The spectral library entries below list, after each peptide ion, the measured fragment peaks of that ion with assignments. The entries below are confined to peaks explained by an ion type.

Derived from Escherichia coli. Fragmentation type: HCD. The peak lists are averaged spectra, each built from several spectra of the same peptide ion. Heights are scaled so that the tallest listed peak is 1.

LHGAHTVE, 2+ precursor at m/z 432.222
```
110.072 1.000 immonium H
148.061 0.279 y1
173.129 0.180 internal TV-CO
201.123 0.168 internal TV
223.155 0.347 a2
247.130 0.294 y2
251.150 0.703 b2
258.638 0.264 b5^2
300.156 0.566 b6-H2O^2
309.162 0.555 b6^2
366.677 0.268 y7-H2O^2
367.173 0.257 internal GAHT
375.680 0.377 y7^2
516.270 0.229 b5
595.284 0.183 y6-H2O
599.305 0.233 b6-H2O
613.296 0.205 y6
617.317 0.170 b6
```
Conf.: very high, 99%

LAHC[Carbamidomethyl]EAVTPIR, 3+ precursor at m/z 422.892
```
157.134 0.204 a2
175.119 0.666 y1
185.129 0.160 b2
193.132 0.235 y3^2
288.203 0.199 y2
322.188 0.174 b3
368.229 0.138 y3-NH3
385.256 1.000 y3
486.304 0.576 y4
585.374 0.151 y5
611.260 0.169 b5
682.299 0.359 b6
```
Conf.: very high, 99%

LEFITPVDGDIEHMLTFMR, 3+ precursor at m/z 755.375
```
102.055 0.192 immonium E
120.081 0.482 immonium F
169.134 0.288 internal PV-CO
175.119 0.156 y1
197.129 0.190 internal PV
233.165 0.343 internal FI-CO
243.134 1.000 b2
261.160 0.169 internal FI
312.155 0.257 internal PVD
390.204 0.385 b3
484.205 0.162 internal PVDGD
554.273 0.181 y4
667.362 0.193 y5
675.320 0.208 y11^2
732.835 0.197 y12^2
798.399 0.304 y6
830.894 0.781 y14^2
881.427 0.369 y15^2
935.458 0.250 y7
1064.498 0.251 y8
1177.593 0.152 y9
1464.664 0.185 y12
```
Conf.: very high, 99%

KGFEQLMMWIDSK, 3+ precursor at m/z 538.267
```
120.082 0.157 immonium F
129.103 0.535 y1-H2O
147.114 0.230 y1
159.093 0.646 immonium W
234.147 0.892 y2
290.134 0.228 internal MW-CO
318.129 0.349 internal MW
349.174 0.676 y3
444.231 0.157 b4-H2O
462.259 0.599 y4
573.272 0.278 b5-NH3
590.297 0.597 b5
648.340 0.847 y5
675.388 0.177 a6
686.360 0.178 b6-NH3
703.382 1.000 b6
779.381 0.852 y6
834.424 0.389 b7
910.422 0.249 y7
965.465 0.133 b8
```
Conf.: very high, 99%